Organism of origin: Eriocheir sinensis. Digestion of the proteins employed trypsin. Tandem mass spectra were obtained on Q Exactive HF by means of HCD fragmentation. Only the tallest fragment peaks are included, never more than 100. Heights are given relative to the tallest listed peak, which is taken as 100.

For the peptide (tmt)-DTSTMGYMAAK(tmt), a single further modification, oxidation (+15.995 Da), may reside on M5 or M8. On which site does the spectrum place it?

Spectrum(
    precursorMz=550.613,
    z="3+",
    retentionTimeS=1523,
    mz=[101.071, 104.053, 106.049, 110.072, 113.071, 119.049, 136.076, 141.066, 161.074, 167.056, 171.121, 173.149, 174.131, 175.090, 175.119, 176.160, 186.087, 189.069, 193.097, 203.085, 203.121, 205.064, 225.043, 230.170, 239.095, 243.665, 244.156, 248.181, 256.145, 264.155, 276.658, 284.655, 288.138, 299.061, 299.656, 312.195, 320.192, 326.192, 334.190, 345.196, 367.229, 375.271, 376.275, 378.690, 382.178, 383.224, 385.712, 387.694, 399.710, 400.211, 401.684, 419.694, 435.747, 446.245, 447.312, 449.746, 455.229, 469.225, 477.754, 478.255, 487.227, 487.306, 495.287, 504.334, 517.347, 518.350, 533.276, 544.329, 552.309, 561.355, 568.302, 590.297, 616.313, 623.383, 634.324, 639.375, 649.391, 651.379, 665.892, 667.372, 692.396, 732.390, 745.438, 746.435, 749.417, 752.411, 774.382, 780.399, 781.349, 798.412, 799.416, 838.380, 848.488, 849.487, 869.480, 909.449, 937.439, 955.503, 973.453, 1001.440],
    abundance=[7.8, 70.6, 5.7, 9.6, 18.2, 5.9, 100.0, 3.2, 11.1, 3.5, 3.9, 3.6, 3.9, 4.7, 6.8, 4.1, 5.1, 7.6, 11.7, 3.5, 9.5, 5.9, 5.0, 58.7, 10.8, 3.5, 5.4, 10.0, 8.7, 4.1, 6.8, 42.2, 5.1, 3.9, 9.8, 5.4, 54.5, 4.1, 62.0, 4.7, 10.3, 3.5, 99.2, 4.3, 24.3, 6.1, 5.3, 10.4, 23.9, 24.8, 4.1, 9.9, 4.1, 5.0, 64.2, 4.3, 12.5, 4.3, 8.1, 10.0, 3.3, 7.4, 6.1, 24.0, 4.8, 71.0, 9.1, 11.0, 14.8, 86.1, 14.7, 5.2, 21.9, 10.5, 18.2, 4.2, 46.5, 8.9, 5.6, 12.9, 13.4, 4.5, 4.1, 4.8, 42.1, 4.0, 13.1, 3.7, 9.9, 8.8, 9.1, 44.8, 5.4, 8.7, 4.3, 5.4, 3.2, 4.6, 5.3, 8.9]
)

(tmt)-DTSTM(ox)GYMAAK(tmt), with M5 as the site. With the modification on M5 there is a fit to y4 at 649.391, b6 at 838.380 and b7 at 1001.440; with it on M8 there is not.

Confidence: 99%
Peak labels: {"104.053": "imm(M)", "136.076": "imm(Y)", "230.170": "cleaved tag", "345.196": "b1", "376.275": "y1", "446.245": "b2", "447.312": "y2", "518.350": "y3", "533.276": "b3", "616.313": "b4-H2O", "634.324": "b4", "649.391": "y4", "774.382": "b6-CH4SO", "838.380": "b6", "869.480": "y6", "937.439": "b7-CH4SO", "973.453": "a7", "1001.440": "b7"}